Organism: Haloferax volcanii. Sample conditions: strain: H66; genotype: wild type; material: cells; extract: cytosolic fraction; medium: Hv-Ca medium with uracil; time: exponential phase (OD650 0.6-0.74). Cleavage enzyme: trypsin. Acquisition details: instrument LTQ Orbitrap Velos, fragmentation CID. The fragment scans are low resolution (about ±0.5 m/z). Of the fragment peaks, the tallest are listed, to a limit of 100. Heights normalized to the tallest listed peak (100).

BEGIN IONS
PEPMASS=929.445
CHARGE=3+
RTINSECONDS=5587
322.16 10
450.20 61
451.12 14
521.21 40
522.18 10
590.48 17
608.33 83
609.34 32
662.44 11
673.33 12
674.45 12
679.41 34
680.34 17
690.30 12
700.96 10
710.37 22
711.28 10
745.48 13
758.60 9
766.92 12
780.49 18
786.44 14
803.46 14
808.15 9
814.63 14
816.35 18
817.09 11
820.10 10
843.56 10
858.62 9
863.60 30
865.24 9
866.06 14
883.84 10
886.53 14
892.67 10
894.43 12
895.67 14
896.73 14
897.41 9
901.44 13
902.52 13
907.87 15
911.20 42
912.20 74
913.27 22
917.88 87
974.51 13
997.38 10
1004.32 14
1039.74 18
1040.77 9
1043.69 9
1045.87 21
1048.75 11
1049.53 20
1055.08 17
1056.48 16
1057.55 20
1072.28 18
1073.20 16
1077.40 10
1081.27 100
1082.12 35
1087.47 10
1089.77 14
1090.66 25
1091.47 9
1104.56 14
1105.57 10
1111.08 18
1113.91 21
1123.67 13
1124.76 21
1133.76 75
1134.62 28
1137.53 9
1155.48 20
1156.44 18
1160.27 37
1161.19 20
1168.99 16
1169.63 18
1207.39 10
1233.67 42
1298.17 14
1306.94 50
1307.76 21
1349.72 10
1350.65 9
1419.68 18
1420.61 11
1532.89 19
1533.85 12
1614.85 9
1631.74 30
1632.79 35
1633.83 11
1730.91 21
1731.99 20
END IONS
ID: QEVADFLDSVDEALVVEM(ox)TASAQFR, probability 99%
Modified residues: oxidation on M18
Calculated mass: 2785.3116 Da
Intensity explained: 45%
Bond coverage: 14 of 24
Measured neutral mass: 2785.313 Da
Order not shown by the fragments: Q1-F6, D8-V10, D11-A13, E17-M18
Ions assigned:
y2 322.16
y3 450.20
y3 M+1 451.12
y4 521.21
y4 M+1 522.18
y5 608.33
y5 M+1 609.34
y6 679.41
y6 M+1 680.34
b6 690.30
b13^2 710.37
b14^2 766.92
y7 780.49
b7 803.46
b15^2 816.35
b16^2 866.06
y9 1056.48
b20-H2O^2 1081.27
b10-NH3 1087.47
b10 1104.56
b10 M+1 1105.57
b21^2 1133.76
y10-H2O 1137.53
y10 1155.48
y10 M+1 1156.44
b22-H2O^2 1160.27
b22^2 1168.99
b24^2 1306.94
b13 1419.68
b13 M+1 1420.61
b15 1631.74
b15 M+1 1632.79
b16 1730.91
b16 M+1 1731.99